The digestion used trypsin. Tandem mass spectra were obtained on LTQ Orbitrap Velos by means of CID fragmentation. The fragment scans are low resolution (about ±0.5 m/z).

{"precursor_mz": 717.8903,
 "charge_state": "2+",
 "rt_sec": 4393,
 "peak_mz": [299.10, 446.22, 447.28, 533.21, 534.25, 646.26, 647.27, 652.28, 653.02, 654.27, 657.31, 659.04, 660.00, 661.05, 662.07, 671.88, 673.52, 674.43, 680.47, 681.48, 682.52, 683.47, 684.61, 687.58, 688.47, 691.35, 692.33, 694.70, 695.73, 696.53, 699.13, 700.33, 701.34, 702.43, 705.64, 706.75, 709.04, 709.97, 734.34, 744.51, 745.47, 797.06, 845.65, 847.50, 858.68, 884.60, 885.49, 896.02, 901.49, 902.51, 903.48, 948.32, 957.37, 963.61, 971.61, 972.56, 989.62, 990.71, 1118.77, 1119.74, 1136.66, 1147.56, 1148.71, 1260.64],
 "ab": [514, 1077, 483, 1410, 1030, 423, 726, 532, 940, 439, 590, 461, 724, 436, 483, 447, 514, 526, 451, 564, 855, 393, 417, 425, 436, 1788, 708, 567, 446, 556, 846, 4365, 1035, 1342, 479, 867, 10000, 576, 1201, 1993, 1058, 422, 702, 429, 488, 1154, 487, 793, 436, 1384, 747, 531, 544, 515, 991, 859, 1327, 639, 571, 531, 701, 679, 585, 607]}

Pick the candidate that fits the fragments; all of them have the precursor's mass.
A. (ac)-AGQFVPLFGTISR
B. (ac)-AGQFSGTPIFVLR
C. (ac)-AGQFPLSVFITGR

Answer: B

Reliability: 0.99
What each peak is:
y6 744.51
y7 845.65
y8 902.51
y9 989.62
y10 1136.66
b3 299.10
b4 446.22
b5 533.21
b7 691.35
b9 901.49
b11 1147.56
b12 1260.64
y9-H2O 971.61
parent-H2O²⁺ 709.04
b7 M+1 692.33
y6 M+1 745.47
y8 M+1 903.48
y9 M+1 990.71
b11 M+1 1148.71